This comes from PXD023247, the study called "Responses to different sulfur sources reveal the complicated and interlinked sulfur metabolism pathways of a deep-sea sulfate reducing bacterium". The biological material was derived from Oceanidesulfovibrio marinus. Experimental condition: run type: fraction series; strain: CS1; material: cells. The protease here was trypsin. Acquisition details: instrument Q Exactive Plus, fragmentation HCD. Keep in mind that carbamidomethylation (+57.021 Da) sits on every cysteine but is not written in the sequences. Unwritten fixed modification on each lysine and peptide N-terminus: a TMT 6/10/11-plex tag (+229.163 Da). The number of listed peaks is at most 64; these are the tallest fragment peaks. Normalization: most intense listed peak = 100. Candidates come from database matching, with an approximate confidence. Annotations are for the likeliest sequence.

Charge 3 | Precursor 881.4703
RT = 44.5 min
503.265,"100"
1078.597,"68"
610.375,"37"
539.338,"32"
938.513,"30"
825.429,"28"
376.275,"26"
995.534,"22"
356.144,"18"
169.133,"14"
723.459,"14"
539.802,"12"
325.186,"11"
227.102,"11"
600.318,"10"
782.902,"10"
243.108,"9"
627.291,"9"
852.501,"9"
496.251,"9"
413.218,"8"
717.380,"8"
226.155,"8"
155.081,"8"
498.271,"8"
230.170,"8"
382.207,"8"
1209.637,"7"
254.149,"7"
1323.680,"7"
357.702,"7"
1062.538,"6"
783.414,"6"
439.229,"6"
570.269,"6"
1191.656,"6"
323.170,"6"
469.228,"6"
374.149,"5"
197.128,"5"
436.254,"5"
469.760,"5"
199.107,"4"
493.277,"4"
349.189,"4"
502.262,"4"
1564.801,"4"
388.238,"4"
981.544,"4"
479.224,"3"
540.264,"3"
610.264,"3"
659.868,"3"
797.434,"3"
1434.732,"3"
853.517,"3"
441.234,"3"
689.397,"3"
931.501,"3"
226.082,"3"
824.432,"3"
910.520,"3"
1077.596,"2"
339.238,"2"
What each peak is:
y1 +K: 376.275
y2 +Y: 539.338
y3 +A: 610.375
y4 +I: 723.459
y5 +E: 852.501
y6 +E: 981.544
y7 +P: 1078.597
y7 2+: 539.802
y8 +M: 1209.637
y9 +N: 1323.680
y12 2+ +PVQ: 824.432
b2 +SA: 388.238
b3 +D: 503.265
b4 +P: 600.318
b6 +PQ: 825.429
b7 +I: 938.513
b8 +G: 995.534
b10 +PV: 1191.656
b13 +QNM: 1564.801
a6: 797.434
a7: 910.520
internal-GP: 155.081
internal-PV-CO: 169.133
internal-PV: 197.128
internal-PE-CO: 199.107
internal-PE: 227.102
internal-QN: 243.108
internal-GPV: 254.149
internal-PPQ: 323.170
internal-PVQ: 325.186
internal-PEE: 356.144
internal-QNM: 374.149
internal-GPVQ: 382.207
internal-PPQI: 436.254
internal-PVQN: 439.229
internal-PEEI: 469.228
internal-PPQIG: 493.277
internal-PEEIA: 540.264
internal-PVQNM: 570.269
cleaved tag: 230.170
Best match: SADPPQIGPVQNMPEEIAYK (very high)
Modified residues: only the fixed ones; Formula: C112[13C]8H190N26[15N]2O36S; Calculated mass: 2641.3827 Da; Error: +2.4 ppm; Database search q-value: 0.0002; Organism: Oceanidesulfovibrio marinus; Measured neutral mass: 2641.389 Da; Order taken from the database: S1-A2, P5-Q6, P9-V10